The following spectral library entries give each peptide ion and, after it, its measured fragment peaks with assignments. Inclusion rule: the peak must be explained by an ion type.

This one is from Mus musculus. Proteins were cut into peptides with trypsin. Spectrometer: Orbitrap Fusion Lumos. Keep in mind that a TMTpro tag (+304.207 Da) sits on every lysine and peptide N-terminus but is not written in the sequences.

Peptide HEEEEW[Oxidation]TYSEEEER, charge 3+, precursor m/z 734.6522
110.071	5	H immonium
136.076	19	Y immonium
175.119	41	y_1
221.640	34	b_1^2+
231.097	10	internal EE-CO
241.082	26	internal EE-H2O
259.092	17	internal EE
304.161	34	y_2
305.213	10	intact tag
332.123	5	internal EW[Oxidation]
388.135	7	internal EEE
406.198	18	b_4-H2O^2+
414.278	48	a_1
433.204	8	y_3
442.274	80	b_1
475.167	5	internal SEEE
562.246	23	y_4
571.316	69	b_2
613.755	7	y_9-H2O^2+
622.280	10	b_7-H2O^2+
672.365	9	a_3
691.290	17	y_5
700.358	100	b_3
778.322	75	y_6
801.409	15	a_4
829.401	99	b_4
930.451	12	a_5
940.433	5	b_5-H2O
941.386	66	y_7
958.443	75	b_5
1024.415	8	y_8-H2O
1042.430	61	y_8
1160.517	9	b_6
1226.495	16	y_9-H2O
1227.501	18	y_9-H2O isotope
1244.504	15	y_9
1373.558	7	y_10
Probability: 0.90